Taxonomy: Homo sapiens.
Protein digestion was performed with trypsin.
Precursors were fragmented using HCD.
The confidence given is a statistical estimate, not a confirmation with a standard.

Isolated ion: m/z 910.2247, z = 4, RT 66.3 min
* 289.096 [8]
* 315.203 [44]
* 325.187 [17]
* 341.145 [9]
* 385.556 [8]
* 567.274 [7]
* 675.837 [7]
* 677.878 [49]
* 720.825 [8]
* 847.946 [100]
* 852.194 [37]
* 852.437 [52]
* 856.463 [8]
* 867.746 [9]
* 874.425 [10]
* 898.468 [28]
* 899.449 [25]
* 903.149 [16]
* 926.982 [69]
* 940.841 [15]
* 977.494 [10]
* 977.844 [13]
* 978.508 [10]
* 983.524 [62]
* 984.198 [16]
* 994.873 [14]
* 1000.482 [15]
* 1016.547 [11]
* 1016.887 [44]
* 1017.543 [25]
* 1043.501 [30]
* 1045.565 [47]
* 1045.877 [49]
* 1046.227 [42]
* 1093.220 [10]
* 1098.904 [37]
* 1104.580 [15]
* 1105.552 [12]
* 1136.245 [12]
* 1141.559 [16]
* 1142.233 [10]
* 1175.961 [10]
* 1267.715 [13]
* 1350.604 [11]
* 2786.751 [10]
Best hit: ITQC[Carbamidomethyl]SVEIQRTLNQLGTPQDSPELRQQLQQK isolated at M+1 (80%); else ITQC[Carbamidomethyl]SVEIQ[Deamidated]RTLNQLGTPQDSPELRQQLQQK (5%)
Organism: Homo sapiens
Fragment ions (first sequence):
| m/z | ion |
|---|---|
| 289.096 | internal-QC[Carbamidomethyl] |
| 315.203 | a3 |
| 325.187 | b3-H2O |
| 341.145 | internal-PQD |
| 677.878 | y11++ |
| 847.946 | y14++ |
| 898.468 | y15++ |
| 926.982 | y16++ |
| 983.524 | y17++ |
| 1016.547 | y26+++ |
| 1016.887 | y26+++ iso1 |
| 1045.565 | y27+++ |
| 1098.904 | y28+++ |
| 1104.580 | y19++ |
| 1267.715 | y10 |